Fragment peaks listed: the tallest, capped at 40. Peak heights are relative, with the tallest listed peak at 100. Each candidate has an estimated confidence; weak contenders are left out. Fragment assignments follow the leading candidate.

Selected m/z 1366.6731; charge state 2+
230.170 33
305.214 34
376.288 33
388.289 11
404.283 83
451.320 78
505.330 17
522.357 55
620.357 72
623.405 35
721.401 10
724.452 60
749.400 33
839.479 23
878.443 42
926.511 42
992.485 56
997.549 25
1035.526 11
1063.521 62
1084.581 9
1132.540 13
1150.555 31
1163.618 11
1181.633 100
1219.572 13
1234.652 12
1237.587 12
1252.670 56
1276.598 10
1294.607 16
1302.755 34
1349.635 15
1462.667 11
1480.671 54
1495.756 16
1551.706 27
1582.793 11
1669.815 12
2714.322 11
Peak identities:
mz,ion
451.320,y1+
522.357,y2+
623.405,y3+
724.452,y4+
839.479,y5+
926.511,y6+
997.549,y7+
1084.581,y8+
1181.633,y9+
1252.670,y10+
1495.756,y13+
1582.793,y14+
1669.815,y15+
404.283,b1+
505.330,b2+
620.357,b3+
749.400,b4+
878.443,b5+
992.485,b6+
1063.521,b7+
1150.555,b8+
1237.587,b9+
1294.607,b10+
1480.671,b12+
1551.706,b13+
1163.618,y9-H2O+
1234.652,y10-H2O+
1132.540,b8-H2O+
1219.572,b9-H2O+
1276.598,b10-H2O+
1462.667,b12-H2O+
376.288,a1+
721.401,a4+
1035.526,a7+
305.214,tag ion
Possible sequences:
1) (tmtpro)-VTDEENASSGADAPSASDTTAK(tmtpro), probability 0.99
Modified residues: a TMTpro tag on the N-terminus and a TMTpro tag on K22
Precursor mass error: +1.3 ppm
Bonds covered: 20 of 21
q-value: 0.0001
Residues the ladder does not order: A11-D12

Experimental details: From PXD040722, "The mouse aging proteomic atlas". Organism of origin: Mus musculus. The sample: strain: C57BL/6J; genotype: wild type; mixed in run: ages 6, 15, 24 and 30 months. The proteins were cleaved with trypsin. MS used: Orbitrap Fusion Lumos.